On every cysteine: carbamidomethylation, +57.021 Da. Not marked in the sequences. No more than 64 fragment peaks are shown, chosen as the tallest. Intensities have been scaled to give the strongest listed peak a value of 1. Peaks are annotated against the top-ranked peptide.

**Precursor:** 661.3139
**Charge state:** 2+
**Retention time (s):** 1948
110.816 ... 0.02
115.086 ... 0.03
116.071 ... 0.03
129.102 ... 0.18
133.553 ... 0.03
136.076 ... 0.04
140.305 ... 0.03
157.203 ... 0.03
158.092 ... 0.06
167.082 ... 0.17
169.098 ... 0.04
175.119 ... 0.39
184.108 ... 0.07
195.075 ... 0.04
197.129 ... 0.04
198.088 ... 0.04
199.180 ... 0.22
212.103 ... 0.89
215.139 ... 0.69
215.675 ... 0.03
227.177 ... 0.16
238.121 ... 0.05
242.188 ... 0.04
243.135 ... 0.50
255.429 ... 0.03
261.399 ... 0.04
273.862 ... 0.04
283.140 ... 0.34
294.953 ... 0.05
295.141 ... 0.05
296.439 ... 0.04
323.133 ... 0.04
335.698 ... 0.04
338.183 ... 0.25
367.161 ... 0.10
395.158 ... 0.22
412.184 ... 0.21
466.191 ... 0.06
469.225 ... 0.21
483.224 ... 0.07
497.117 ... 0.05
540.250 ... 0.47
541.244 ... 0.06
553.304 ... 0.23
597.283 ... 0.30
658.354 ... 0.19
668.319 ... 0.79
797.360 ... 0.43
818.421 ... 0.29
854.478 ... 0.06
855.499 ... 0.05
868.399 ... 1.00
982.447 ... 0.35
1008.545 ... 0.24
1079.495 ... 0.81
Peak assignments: 175.119 [y1 +R], 338.183 [y2 +Y], 469.225 [y3 +M], 597.283 [y4 +Q], 668.319 [y5 +A], 797.360 [y6 +Q(+0.98)], 868.399 [y7 +A], 982.447 [y8 +N], 1079.495 [y9 +P], 540.250 [y9²⁺], 243.135 [b2 +LE], 158.092 [y1-NH3], 215.139 [a2], 184.108 [PN-CO internal], 212.103 [PN internal], 283.140 [PNA internal], 412.184 [EPNA internal], 483.224 [PNAQ(+0.98)A internal], 136.076 [imm. Y]
Hits: {"LEPNAQ(+0.98)AQMYR": 0.99}
Theoretical neutral mass: 1320.6132 Da
Intensity explained: 72%
Bonds covered: 9 of 10
Measured neutral mass: 1320.613 Da
Order not shown by the fragments: L1-E2

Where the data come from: The sample derives from Homo sapiens. Proteolysis: trypsin. Fragmentation | HCD.